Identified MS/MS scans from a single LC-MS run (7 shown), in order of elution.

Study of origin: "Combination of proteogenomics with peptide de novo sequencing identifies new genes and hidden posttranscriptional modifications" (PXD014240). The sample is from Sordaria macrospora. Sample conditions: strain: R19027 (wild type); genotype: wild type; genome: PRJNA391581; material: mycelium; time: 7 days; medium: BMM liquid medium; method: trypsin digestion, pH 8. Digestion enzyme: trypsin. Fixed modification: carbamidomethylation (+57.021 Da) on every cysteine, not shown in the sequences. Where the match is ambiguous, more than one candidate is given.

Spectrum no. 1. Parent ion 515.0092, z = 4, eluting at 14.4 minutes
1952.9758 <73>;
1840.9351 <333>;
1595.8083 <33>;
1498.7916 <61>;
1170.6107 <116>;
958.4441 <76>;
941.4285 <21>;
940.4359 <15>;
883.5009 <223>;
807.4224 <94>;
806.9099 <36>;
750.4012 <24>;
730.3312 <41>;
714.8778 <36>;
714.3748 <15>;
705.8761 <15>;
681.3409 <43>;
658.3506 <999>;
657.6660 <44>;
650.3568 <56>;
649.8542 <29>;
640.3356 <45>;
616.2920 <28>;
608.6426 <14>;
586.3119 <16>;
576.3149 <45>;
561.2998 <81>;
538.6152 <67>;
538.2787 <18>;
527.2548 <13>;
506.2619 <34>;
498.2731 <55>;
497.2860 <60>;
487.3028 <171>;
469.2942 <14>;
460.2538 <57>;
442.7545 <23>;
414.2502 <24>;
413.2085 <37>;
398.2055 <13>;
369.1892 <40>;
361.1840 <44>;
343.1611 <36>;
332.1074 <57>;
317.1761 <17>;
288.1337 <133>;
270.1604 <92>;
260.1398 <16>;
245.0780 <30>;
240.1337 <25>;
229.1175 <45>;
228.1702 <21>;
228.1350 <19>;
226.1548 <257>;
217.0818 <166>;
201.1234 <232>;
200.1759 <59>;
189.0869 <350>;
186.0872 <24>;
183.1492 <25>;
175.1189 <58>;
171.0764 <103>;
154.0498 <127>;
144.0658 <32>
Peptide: SEDLNAEKGTEPKPTVGER
Estimated probability: 0.99
Also possible: none
What each peak is:
175.1189 y1
361.1840 y3
460.2538 y4
561.2998 y5
658.3506 y6
883.5009 y8
1170.6107 y11
649.8542 y12^2
714.3748 y13^2
1498.7916 y14
806.9099 y15^2
538.2787 y15^3
1840.9351 y17
217.0818 b2
332.1074 b3
640.3356 y6-H2O
705.8761 y13-NH3^2
1595.8083 y15-NH3
1952.9758 y18-NH3
189.0869 a2
186.0872 int NA
201.1234 int TV
226.1548 int PK
228.1350 int LN
229.1175 int DL
245.0780 int ED
343.1611 int DLN

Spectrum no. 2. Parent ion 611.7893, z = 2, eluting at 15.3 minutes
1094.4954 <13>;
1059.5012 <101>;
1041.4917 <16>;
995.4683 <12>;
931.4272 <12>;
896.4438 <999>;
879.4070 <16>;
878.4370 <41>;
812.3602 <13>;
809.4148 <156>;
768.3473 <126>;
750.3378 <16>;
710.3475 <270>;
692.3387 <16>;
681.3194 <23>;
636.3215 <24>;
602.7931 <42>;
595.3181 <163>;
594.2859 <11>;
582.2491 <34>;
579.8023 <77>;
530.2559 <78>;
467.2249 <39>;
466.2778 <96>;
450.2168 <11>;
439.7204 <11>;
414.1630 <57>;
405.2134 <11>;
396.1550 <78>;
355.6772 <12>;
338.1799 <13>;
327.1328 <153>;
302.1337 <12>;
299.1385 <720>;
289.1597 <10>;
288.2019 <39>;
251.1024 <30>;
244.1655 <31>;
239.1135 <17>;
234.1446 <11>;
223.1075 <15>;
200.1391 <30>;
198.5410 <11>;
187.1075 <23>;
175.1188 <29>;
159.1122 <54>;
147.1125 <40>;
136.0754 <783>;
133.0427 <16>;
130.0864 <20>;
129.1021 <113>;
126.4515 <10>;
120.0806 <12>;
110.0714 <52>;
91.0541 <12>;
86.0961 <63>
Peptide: YYSVDEYRK
Estimated probability: 0.99
Also possible: none
What each peak is:
147.1125 y1
466.2778 y3
595.3181 y4
710.3475 y5
355.6772 y5^2
809.4148 y6
405.2134 y6^2
896.4438 y7
1059.5012 y8
530.2559 y8^2
327.1328 b2
414.1630 b3
129.1021 y1-H2O
130.0864 y1-NH3
289.1597 y4-H2O^2
692.3387 y5-H2O
878.4370 y7-H2O
879.4070 y7-NH3
439.7204 y7-H2O^2
1041.4917 y8-H2O
396.1550 b3-H2O
299.1385 a2
602.7931 prec-H2O^2
159.1122 int SV-CO
187.1075 int SV
223.1075 int YS-CO
251.1024 int YS
302.1337 int SVD
136.0754 immonium Y

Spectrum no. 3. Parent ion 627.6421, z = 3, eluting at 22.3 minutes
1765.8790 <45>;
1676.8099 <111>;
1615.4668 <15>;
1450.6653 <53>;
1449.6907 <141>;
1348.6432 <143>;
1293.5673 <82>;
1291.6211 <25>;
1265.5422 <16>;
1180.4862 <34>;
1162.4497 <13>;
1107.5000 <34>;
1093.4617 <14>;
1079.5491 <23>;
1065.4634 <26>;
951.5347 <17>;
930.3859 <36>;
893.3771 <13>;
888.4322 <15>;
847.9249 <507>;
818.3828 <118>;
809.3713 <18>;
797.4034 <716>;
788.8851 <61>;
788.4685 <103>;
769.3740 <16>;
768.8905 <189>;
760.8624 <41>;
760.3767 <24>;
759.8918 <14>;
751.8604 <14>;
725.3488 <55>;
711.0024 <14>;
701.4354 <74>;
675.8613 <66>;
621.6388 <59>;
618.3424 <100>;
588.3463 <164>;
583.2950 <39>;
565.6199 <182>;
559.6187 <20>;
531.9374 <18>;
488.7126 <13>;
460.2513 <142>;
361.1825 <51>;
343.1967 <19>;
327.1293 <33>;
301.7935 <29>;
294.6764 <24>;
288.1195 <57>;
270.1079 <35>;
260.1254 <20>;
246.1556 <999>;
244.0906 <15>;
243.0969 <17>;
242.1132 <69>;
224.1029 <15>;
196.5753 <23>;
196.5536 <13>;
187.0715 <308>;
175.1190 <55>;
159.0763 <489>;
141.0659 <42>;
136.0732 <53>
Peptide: DATGGEDRQYSLKVDAR
Estimated probability: 0.99
Also possible: none
What each peak is:
175.1190 y1
246.1556 y2
361.1825 y3
460.2513 y4
588.3463 y5
294.6764 y5^2
701.4354 y6
788.4685 y7
951.5347 y8
618.3424 y10^2
675.8613 y11^2
768.8905 y13^2
797.4034 y14^2
531.9374 y14^3
847.9249 y15^2
565.6199 y15^3
1765.8790 y16
187.0715 b2
288.1195 b3
930.3859 b9
1093.4617 b10
1180.4862 b11
1293.5673 b12
760.8624 b14^2
818.3828 b15^2
759.8918 y13-H2O^2
760.3767 y13-NH3^2
788.8851 y14-NH3^2
270.1079 b3-H2O
327.1293 b4-H2O
751.8604 b14-H2O^2
809.3713 b15-H2O^2
159.0763 a2
260.1254 a3
1065.4634 a10
621.6388 prec-H2O^3
244.0906 int GGE
343.1967 int KVD
136.0732 immonium Y

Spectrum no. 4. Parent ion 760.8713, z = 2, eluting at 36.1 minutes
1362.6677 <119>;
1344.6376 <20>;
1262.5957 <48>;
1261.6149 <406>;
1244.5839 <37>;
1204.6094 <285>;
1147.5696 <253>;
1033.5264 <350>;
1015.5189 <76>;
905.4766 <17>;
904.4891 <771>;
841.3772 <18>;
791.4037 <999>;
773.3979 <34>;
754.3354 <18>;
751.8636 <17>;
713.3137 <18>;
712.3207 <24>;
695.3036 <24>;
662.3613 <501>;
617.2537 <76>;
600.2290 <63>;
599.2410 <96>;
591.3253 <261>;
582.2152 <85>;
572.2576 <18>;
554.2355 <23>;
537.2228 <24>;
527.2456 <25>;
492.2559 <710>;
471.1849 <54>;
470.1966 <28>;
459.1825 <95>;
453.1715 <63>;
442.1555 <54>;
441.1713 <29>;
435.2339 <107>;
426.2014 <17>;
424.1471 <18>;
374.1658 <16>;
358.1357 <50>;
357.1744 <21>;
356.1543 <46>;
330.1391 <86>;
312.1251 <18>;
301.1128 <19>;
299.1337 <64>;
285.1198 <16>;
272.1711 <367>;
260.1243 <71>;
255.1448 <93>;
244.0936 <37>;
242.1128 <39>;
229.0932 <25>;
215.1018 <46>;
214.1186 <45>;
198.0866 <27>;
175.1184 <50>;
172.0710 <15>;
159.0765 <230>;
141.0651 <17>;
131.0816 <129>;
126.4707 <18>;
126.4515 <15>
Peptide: SATGGNEIEAVGYPR
Estimated probability: 0.99
Also possible: none
What each peak is:
175.1184 y1
272.1711 y2
435.2339 y3
492.2559 y4
591.3253 y5
662.3613 y6
791.4037 y7
904.4891 y8
1033.5264 y9
1147.5696 y10
1261.6149 y12
1362.6677 y13
159.0765 b2
260.1243 b3
374.1658 b5
617.2537 b7
255.1448 y2-NH3
773.3979 y7-H2O
1015.5189 y9-H2O
1244.5839 y12-NH3
1344.6376 y13-H2O
141.0651 b2-H2O
242.1128 b3-H2O
299.1337 b4-H2O
356.1543 b5-H2O
470.1966 b6-H2O
471.1849 b6-NH3
599.2410 b7-H2O
600.2290 b7-NH3
712.3207 b8-H2O
713.3137 b8-NH3
841.3772 b9-H2O
131.0816 a2
751.8636 prec-H2O^2
172.0710 int GN
229.0932 int GGN
244.0936 int NE
301.1128 int GNE
330.1391 int TGGN
357.1744 int NEI
358.1357 int GGNE

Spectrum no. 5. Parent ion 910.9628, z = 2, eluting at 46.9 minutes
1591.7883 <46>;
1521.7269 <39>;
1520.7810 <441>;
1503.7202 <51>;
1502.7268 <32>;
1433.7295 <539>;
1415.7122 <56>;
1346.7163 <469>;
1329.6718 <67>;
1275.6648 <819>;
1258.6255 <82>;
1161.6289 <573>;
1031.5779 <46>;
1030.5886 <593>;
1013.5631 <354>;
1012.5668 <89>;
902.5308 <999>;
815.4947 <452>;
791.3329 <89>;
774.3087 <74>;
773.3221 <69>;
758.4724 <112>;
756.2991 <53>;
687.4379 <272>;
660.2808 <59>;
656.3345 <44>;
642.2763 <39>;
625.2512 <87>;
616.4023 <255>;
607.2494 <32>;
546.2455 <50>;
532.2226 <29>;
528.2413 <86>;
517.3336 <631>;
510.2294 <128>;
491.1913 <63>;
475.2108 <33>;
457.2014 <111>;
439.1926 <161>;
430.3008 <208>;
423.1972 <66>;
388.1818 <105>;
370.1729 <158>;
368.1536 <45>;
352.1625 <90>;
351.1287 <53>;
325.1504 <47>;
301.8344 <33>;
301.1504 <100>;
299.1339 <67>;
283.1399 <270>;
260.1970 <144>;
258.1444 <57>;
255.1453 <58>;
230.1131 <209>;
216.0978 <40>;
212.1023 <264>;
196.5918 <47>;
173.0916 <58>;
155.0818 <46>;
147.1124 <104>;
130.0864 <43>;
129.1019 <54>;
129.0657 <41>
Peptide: GATASSANMQSGAAVSGLLK
Estimated probability: 0.99
Also possible: none
What each peak is:
147.1124 y1
260.1970 y2
430.3008 y4
517.3336 y5
616.4023 y6
687.4379 y7
758.4724 y8
815.4947 y9
902.5308 y10
1030.5886 y11
1161.6289 y12
1275.6648 y13
1346.7163 y14
1433.7295 y15
1520.7810 y16
129.0657 b2
230.1131 b3
301.1504 b4
388.1818 b5
475.2108 b6
546.2455 b7
791.3329 b9
129.1019 y1-H2O
130.0864 y1-NH3
1012.5668 y11-H2O
1013.5631 y11-NH3
1329.6718 y14-NH3
1415.7122 y15-H2O
212.1023 b3-H2O
283.1399 b4-H2O
370.1729 b5-H2O
457.2014 b6-H2O
528.2413 b7-H2O
642.2763 b8-H2O
773.3221 b9-H2O
774.3087 b9-NH3
155.0818 int AT-H2O
173.0916 int AT
216.0978 int QS
258.1444 int AVS

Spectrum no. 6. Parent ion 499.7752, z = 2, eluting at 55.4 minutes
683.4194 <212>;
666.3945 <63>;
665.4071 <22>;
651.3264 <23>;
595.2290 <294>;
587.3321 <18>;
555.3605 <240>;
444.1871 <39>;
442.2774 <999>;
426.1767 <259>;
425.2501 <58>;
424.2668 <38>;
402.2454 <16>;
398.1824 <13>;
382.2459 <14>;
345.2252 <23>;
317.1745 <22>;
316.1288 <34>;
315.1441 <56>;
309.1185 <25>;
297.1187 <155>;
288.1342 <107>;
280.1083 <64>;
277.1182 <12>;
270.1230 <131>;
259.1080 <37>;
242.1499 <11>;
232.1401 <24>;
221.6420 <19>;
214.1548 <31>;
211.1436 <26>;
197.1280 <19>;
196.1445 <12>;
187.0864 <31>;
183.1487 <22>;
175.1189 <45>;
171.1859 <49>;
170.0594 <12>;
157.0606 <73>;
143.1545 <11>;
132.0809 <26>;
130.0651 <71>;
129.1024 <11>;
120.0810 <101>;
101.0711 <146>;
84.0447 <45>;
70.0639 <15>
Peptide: EWQIPLGR
Estimated probability: 0.99
Also possible: none
What each peak is:
175.1189 y1
232.1401 y2
345.2252 y3
442.2774 y4
221.6420 y4^2
555.3605 y5
683.4194 y6
316.1288 b2
444.1871 b3
424.2668 y4-H2O
425.2501 y4-NH3
666.3945 y6-NH3
426.1767 b3-H2O
288.1342 a2
183.1487 int IP-CO
211.1436 int IP
214.1548 int QI-CO
242.1499 int QI
315.1441 int WQ
70.0639 immonium P
84.0447 immonium E-H2O
101.0711 immonium Q

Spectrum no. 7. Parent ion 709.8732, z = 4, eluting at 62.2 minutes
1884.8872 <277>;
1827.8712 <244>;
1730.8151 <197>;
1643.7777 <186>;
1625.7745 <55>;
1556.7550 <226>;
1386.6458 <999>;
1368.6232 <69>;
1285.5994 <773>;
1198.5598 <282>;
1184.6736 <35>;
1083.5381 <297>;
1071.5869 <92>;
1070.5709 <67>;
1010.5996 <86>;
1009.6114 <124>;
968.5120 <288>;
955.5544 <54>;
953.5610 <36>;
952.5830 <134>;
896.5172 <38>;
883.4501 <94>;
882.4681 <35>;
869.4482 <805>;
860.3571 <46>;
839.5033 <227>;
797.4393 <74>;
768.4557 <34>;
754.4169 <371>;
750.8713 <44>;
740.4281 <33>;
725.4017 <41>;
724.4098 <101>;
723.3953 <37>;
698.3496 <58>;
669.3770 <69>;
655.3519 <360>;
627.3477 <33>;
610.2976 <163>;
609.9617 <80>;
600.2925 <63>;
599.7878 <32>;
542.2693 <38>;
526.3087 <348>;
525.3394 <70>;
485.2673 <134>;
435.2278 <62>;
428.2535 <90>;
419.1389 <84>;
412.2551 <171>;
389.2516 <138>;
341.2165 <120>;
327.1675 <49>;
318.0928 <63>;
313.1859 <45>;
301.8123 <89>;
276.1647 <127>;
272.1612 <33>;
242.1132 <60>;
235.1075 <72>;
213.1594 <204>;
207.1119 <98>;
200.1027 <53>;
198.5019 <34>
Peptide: LVQALKDALGPSSGLTSDDVDVEHLTR
Estimated probability: 0.99
Also possible: none
What each peak is:
276.1647 y2
389.2516 y3
526.3087 y4
655.3519 y5
754.4169 y6
869.4482 y7
435.2278 y7^2
968.5120 y8
1083.5381 y9
542.2693 y9^2
1198.5598 y10
599.7878 y10^2
1285.5994 y11
1386.6458 y12
1556.7550 y14
1643.7777 y15
1730.8151 y16
1827.8712 y17
609.9617 y17^3
1884.8872 y18
213.1594 b2
341.2165 b3
412.2551 b4
525.3394 b5
768.4557 b7
839.5033 b8
952.5830 b9
1009.6114 b10
669.3770 b14^2
1368.6232 y12-H2O
1625.7745 y15-H2O
200.1027 int QA
242.1132 int GPS
272.1612 int GLT
313.1859 int QAL
318.0928 int SDD
419.1389 int TSDD
610.2976 y17^3 isotope